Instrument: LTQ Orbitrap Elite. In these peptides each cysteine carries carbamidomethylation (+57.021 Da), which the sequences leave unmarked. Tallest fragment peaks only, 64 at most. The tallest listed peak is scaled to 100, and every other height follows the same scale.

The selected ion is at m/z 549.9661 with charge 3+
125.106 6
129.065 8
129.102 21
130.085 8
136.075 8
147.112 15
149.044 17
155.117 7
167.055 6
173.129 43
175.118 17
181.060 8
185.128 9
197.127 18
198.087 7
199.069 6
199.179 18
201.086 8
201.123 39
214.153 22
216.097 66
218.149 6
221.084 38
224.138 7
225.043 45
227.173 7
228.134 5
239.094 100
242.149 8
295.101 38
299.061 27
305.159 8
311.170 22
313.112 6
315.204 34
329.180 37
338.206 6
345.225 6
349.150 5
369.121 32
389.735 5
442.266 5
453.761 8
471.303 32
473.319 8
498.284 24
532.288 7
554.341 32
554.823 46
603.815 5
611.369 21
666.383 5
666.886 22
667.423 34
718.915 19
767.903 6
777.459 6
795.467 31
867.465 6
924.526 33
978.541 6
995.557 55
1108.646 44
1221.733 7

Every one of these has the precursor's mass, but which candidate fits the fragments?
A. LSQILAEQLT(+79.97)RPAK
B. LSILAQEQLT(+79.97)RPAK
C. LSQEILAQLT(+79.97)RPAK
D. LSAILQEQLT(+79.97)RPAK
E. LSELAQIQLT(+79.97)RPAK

Candidate A.

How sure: near certain, 99%
Peak identities: 129.102: y1-H2O; 130.085: y1-NH3; 147.112: y1; 173.129: a2; 185.128: LA internal; 198.087: SQ-H2O internal; 199.179: IL-CO internal; 201.086: AE internal; 201.123: b2; 214.153: QI-CO internal; 216.097: SQ internal; 218.149: y2; 227.173: IL internal; 242.149: QI internal; 295.101: LT(+79.97) internal; 311.170: b3-H2O; 315.204: y3; 329.180: b3; 442.266: b4; 471.303: y4; 498.284: y9-H3PO4^2+; 554.341: y5-H3PO4; 554.823: y10-H3PO4^2+; 603.815: y10^2+; 611.369: y11-H3PO4^2+; 666.886: b12-H3PO4^2+; 667.423: y6-H3PO4; 718.915: y13-H3PO4^2+; 767.903: y13^2+; 924.526: y8-H3PO4; 995.557: y9-H3PO4; 1108.646: y10-H3PO4; 1221.733: y11-H3PO4